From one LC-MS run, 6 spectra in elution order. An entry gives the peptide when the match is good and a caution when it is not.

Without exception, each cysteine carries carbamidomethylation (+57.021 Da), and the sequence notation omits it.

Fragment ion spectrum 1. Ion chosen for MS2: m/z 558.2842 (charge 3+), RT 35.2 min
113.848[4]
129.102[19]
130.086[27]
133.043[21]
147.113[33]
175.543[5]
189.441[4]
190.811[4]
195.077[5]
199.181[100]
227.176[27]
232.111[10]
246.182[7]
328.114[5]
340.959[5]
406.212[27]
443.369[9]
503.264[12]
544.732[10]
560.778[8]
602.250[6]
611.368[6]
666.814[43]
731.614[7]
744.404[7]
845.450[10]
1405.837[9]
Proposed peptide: ILNPDDSGRGEICVK
Confidence: confident
Also possible: none close
Labelled peaks:
m/z 147.113: y1 +K
m/z 246.182: y2 +V
m/z 406.212: y3 +C
m/z 503.264: y9^2
m/z 560.778: y10^2 +D
m/z 666.814: y12^2 +PD
m/z 227.176: b2 +IL
m/z 129.102: y1-18
m/z 130.086: y1-17
m/z 199.181: a2
m/z 328.114: PDD internal
m/z 133.043: C(cam) immonium

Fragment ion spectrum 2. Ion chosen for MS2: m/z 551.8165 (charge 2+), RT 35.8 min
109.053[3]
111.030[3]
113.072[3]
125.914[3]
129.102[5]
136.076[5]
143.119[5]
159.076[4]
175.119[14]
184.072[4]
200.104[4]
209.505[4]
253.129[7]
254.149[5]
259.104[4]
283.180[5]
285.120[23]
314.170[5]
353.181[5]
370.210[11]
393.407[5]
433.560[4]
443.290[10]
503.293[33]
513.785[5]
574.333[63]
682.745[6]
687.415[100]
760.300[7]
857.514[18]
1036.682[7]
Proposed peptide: SGTGIIAGGTIR
Confidence: probable
Also possible: none close
Labelled peaks:
m/z 175.119: y1 +R
m/z 503.293: y5
m/z 574.333: y6 +A
m/z 687.415: y7 +I
m/z 857.514: y9 +GI
m/z 285.120: b4-18
m/z 159.076: GT internal

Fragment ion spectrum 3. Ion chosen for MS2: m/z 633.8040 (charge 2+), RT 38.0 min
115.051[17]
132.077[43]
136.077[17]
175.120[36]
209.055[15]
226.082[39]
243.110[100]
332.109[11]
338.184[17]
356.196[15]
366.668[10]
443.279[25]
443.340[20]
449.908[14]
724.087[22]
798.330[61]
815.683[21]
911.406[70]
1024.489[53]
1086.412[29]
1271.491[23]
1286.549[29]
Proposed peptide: NQLLSEDEYR
Confidence: confident
Also possible: none close
Labelled peaks:
m/z 175.120: y1 +R
m/z 338.184: y2 +Y
m/z 798.330: y6
m/z 911.406: y7 +L
m/z 1024.489: y8 +L
m/z 243.110: b2 +NQ
m/z 356.196: b3 +L
m/z 226.082: b2-17
m/z 332.109: SED internal
m/z 136.077: Y immonium

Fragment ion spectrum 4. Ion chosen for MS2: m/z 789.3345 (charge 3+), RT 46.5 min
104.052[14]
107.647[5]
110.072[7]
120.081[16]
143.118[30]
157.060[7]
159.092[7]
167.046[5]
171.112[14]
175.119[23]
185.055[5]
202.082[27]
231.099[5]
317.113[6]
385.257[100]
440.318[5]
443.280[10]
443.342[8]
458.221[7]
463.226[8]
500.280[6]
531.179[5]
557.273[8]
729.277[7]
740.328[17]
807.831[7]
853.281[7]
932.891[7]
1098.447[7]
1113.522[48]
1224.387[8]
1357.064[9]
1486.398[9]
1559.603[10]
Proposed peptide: SNDTESGFDANDPTHYDDPLR
Confidence: probable
Also possible: none close
Labelled peaks:
m/z 175.119: y1 +R
m/z 385.257: y3 +PL
m/z 500.280: y4 +D
m/z 458.221: y7^2 +HYD
m/z 1113.522: y9 +PT
m/z 557.273: y9^2
m/z 202.082: b2 +SN
m/z 317.113: b3 +D
m/z 185.055: b2-17
m/z 231.099: TE internal
m/z 110.072: H immonium
m/z 120.081: F immonium

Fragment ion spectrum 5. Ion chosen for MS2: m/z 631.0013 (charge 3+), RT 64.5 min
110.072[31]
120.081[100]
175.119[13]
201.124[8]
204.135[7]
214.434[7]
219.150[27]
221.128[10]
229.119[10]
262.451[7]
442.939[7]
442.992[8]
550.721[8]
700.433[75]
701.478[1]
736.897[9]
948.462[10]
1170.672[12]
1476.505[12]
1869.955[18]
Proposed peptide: IDITFNEDAATPTLTIR
Confidence: possible
Also possible: none close
Labelled peaks:
m/z 175.119: y1 +R
m/z 700.433: y6
m/z 229.119: b2 +ID
m/z 201.124: a2
m/z 120.081: F immonium

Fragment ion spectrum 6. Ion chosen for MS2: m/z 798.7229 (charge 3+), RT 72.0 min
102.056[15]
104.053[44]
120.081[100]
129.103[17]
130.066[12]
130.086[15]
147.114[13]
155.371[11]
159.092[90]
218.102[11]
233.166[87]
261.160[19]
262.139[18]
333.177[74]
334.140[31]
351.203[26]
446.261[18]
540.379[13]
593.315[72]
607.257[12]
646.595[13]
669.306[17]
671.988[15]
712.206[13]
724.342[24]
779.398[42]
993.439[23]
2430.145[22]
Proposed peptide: LFPPGVNQMEGTASWGEFIADK
Confidence: probable
Also possible: none close
Labelled peaks:
m/z 147.114: y1 +K
m/z 262.139: y2 +D
m/z 333.177: y3 +A
m/z 446.261: y4 +I
m/z 779.398: y7 +GEF
m/z 261.160: b2 +LF
m/z 129.103: y1-18
m/z 130.086: y1-17
m/z 233.166: a2
m/z 334.140: GEF internal
m/z 351.203: PPGV internal
m/z 102.056: E immonium
m/z 104.053: M immonium
m/z 120.081: F immonium
m/z 159.092: W immonium

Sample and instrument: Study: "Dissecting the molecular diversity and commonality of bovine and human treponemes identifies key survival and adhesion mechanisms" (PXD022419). Conditions of this sample: material: cell pellet. Cleavage enzyme: trypsin. Spectra from Q Exactive.